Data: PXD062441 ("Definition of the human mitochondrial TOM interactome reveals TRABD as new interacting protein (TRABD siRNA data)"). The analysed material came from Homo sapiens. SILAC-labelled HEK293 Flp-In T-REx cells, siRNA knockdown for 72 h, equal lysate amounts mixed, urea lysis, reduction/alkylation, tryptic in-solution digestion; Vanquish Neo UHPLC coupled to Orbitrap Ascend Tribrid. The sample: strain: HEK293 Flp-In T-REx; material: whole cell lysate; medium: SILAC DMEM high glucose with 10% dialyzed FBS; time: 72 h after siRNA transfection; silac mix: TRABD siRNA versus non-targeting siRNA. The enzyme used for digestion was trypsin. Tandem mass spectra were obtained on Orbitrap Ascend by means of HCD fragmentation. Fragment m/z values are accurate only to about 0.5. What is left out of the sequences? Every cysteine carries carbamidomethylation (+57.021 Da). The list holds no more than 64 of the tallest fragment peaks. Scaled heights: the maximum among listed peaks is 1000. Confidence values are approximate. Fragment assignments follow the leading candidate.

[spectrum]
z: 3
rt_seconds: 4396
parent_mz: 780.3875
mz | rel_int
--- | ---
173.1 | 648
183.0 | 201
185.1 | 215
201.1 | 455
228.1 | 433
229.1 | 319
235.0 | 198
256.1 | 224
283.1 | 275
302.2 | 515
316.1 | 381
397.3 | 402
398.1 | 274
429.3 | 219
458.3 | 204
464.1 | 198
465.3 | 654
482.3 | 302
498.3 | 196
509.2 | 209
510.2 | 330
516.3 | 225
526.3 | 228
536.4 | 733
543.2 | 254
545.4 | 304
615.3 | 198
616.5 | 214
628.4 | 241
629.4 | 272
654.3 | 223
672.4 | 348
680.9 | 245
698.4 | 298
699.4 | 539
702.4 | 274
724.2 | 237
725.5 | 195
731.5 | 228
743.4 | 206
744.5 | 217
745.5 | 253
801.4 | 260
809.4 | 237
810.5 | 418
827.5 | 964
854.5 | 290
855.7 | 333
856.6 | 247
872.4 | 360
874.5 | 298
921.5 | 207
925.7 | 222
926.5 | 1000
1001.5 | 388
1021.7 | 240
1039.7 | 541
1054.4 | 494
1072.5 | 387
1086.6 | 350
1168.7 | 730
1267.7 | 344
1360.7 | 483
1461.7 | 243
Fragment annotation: y2 +FK(+8) (302.2), y3 +Y (465.3), y4 +A (536.4), y5 +Y (699.4), y6 +Q (827.5), y7 +V (926.5), y8 +L (1039.7), y9 +E (1168.7), y10 +V (1267.7), b2 +TV (201.1), b3 +D (316.1), b4 +L (429.3), b6 +QD (672.4), b7 +A (743.4), b8 +E (872.4), b9 +E (1001.5), b10 +A (1072.5), y6-H2O (809.4), y6-NH3 (810.5), y8-H2O (1021.7), b6-H2O (654.3), b8-H2O (854.5), b13-H2O 2+ (698.4), a2 (173.1), y12-H2O 2+ or b7-H2O (725.5)
Rank 1: TVDLQDAEEAVELVQYAYFK(+8)
How sure: 0.99
Modifications: a heavy SILAC label on K20
Chemical formula: C100[13C]6H159N21[15N]2O36
Monoisotopic mass: 2338.1460 Da
Mass error: -2.3 ppm
Share of listed intensity explained: 52%
Bond coverage: 16 of 19
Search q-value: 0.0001
From protein: DNA replication licensing factor MCM3 (MCM3, P25205)
Residues: 636-655
Organism: Homo sapiens
Observed mass: 2338.141 Da